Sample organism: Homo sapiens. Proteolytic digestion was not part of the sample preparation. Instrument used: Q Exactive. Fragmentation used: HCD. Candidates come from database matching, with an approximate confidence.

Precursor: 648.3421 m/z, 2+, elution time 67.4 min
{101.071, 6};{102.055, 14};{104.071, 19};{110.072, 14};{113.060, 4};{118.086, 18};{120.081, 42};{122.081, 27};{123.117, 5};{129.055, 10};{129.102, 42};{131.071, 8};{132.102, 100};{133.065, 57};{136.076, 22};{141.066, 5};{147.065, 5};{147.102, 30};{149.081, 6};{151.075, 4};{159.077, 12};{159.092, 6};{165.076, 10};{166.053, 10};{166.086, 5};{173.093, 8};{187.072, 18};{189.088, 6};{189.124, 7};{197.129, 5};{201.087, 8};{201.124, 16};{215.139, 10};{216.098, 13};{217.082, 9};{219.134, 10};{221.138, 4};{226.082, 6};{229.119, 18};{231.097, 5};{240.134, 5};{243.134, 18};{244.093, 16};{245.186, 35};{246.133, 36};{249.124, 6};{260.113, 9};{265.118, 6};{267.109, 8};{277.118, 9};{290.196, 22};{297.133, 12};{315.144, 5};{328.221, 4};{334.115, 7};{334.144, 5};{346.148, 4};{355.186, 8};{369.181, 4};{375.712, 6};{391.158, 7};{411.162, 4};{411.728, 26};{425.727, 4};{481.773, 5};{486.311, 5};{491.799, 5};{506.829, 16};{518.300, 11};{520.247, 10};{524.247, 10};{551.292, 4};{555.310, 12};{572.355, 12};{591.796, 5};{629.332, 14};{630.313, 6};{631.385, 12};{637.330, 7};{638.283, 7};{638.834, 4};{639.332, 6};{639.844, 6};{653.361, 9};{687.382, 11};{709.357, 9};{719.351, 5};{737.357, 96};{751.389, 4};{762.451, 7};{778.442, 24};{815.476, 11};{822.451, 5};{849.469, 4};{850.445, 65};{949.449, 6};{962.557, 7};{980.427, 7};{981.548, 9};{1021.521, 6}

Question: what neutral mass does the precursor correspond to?
1294.670 Da, which is the difference m/z − 1.00728 multiplied by 2.

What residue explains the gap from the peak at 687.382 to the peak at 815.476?
Observed difference: 128.094. Matching residue: lysine (K). Residue mass: 128.095.

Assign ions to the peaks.
y1 at 132.102; y2 at 189.124; y5 at 572.355; y6 at 687.382; y7 at 815.476; y8 at 962.557; y8 2+ at 481.773; y9 2+ at 555.310; b2 at 187.072; b3 at 334.144; a2 at 159.077; precursor-H2O 2+ at 639.332; Q immonium at 101.071; E immonium at 102.055; F immonium at 120.081

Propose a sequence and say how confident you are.
1) GEFFKDVRQGL (99%)

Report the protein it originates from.
Protein strawberry notch homolog 1 (SBNO1, A3KN83), residues 1069 to 1079.

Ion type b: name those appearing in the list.
b2 and b3.

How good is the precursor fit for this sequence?
Error in ppm: +2.1 (calculated m/z 648.3408).